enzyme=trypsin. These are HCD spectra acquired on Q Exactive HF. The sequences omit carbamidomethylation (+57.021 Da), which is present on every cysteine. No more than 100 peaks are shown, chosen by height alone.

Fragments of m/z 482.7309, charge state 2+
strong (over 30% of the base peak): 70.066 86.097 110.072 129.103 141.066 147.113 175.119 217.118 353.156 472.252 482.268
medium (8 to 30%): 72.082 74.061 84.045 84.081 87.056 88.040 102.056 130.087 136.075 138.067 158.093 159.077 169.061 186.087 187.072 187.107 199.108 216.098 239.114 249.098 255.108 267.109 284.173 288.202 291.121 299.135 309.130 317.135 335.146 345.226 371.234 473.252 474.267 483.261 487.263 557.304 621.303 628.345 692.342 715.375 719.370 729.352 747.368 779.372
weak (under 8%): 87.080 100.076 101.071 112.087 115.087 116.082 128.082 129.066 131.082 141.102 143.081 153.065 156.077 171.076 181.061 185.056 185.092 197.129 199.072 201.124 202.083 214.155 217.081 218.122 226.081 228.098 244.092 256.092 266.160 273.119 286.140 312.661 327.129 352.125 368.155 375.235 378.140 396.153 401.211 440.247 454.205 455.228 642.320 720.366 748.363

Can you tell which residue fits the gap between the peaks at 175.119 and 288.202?
The step is 113.083; leucine or isoleucine (L/I) has residue mass 113.084 and matches it.

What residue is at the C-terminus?
That is arginine (R).

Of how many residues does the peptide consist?
9 residues.

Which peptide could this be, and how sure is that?
ANSAM[Oxidation]EGIR (prob. 99%)

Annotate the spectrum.
immonium E-H2O 84.05; immonium L/I 86.10; immonium N 87.06; immonium E 102.06; immonium R-NH3 112.09; a2 158.09; b2-NH3 169.06; y1 175.12; b2 186.09; b3-H2O 255.11; b3-NH3 256.09; b3 273.12; y2 288.20; b4-NH3 327.13; y3 345.23; y4 474.27; y5-CH4SO 557.30; y5 621.30; y6-CH4SO 628.35; y6 692.34; y7-CH4SO 715.38; y7 779.37

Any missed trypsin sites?
None present.

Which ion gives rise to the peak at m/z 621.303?
The peak at m/z 621.303 comes from y5, that is, the last 5 residues (MEGIR), charge 1+.